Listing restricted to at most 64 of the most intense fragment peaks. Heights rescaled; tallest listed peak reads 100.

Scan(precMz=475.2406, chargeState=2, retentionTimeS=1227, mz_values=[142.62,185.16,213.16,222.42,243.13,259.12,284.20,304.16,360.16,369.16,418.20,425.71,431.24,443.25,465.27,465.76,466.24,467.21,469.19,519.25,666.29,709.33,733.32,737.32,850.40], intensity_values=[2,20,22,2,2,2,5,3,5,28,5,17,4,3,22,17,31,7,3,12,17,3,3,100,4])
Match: VLAM(ox)TNER
Match probability: 99%
Modifications: oxidation on M4; Formula: C38H68N12O14S; Precursor error: -3.4 ppm; Explained intensity: 81%; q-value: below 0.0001; Protein: Glutamine synthetase, catalytic region (Fjoh_2345, A5FHE2); Location: 667-674
Interpreted peaks: 185.16 [a2], 213.16 [b2], 284.20 [b3], 304.16 [y2], 360.16 [y6-H2O++], 369.16 [y6++], 418.20 [y3], 425.71 [y7++], 431.24 [b4], 443.25 [parent-CH4SO++], 466.24 [parent-H2O++], 519.25 [y4], 666.29 [y5], 737.32 [y6], 850.40 [y7]

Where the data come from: The sample derives from Flavobacterium johnsoniae UW101. The sample: strain: UW101; extract: SDS-PAGE gel bands, trypsin digest. Protein cleavage by trypsin. Instrument for these spectra: Orbitrap Fusion Lumos.